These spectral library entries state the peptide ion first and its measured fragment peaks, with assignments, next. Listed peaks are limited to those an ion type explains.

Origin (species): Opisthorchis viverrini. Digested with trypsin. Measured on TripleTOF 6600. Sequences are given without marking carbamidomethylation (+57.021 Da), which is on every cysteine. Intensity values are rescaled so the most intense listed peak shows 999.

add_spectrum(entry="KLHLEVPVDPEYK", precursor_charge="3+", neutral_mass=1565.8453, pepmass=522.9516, peaks={1031.6061: (69, "b9"), 946.4949: (69, "y8"), 847.4112: (999, "y7"), 750.3638: (225, "y6"), 720.4496: (527, "b6"), 621.3663: (379, "b5"), 536.2744: (732, "y4"), 516.2916: (207, "b9^2+"), 458.7904: (182, "b8^2+"), 424.2208: (619, "y7^2+"), 352.2107: (113, "b6-17^2+"), 312.1560: (138, "int(PVD)"), 310.1721: (241, "y2"), 136.0761: (103, "immonium Y"), 129.1041: (172, "y1-18")})
Conf.: high

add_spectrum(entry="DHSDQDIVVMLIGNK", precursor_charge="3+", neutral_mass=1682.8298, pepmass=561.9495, peaks={1009.4506: (479, "b9"), 910.3949: (569, "b8"), 873.5175: (428, "y8"), 811.3148: (686, "b7"), 774.4578: (999, "y7"), 698.2384: (829, "b6"), 675.3755: (621, "y6"), 544.3353: (362, "y5"), 431.2564: (406, "y4"), 231.1162: (103, "int(VM)"), 147.1126: (104, "y1"), 129.0999: (155, "y1-18"), 104.0535: (155, "immonium M")})
Conf.: high